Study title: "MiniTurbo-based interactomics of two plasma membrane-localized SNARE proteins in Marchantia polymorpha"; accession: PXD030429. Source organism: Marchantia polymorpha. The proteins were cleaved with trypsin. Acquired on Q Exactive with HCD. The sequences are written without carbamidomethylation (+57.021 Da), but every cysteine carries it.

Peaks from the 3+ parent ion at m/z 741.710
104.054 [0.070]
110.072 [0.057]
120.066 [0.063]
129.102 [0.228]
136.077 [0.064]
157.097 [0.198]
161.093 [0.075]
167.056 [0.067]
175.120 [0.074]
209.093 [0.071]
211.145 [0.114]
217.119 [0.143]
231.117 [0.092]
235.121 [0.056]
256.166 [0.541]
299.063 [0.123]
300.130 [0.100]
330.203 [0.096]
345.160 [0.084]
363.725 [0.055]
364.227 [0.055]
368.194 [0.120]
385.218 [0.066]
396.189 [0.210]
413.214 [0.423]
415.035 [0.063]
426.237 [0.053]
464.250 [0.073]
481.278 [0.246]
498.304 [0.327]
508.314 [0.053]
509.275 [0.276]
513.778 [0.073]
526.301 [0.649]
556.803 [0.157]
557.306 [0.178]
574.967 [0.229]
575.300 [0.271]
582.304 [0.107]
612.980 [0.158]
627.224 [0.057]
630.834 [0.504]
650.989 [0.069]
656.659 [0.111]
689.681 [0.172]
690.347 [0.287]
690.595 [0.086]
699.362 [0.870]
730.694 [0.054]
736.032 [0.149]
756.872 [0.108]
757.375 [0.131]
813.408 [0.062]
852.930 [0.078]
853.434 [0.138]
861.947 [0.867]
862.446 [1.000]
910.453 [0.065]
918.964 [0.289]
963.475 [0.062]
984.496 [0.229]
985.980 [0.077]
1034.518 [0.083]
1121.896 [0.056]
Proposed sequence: GVVMNPIDHPHGGGEGRAPIGR
Est. probability: 0.99
PTMs: none | Cleavages seen: 11 of 21 | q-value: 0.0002 | Observed mass: 2222.108 Da | Order not shown by the fragments: G1-V2, P6-I7, G12-E15, G16-G21
What each peak is: 104.05 imm(M), 110.07 imm(H), 129.10 a2, 157.10 b2, 175.12 y1, 211.15 int(PI), 231.12 int(VM), 235.12 int(HP), 256.17 b3, 345.16 int(VMN), 363.73 y7++, 513.78 y11++, 582.30 y12++, 630.83 y13++, 656.66 y19+++, 689.68 y20+++, 699.36 y14++, 736.03 p-NH3+++, 756.87 y15++, 757.38 y15++ isotope, 852.93 y17-H2O++, 853.43 y17-NH3++, 861.95 y17++, 862.45 y17++ isotope, 910.45 y18-NH3++, 918.96 y18++, 963.48 b9, 984.50 y19++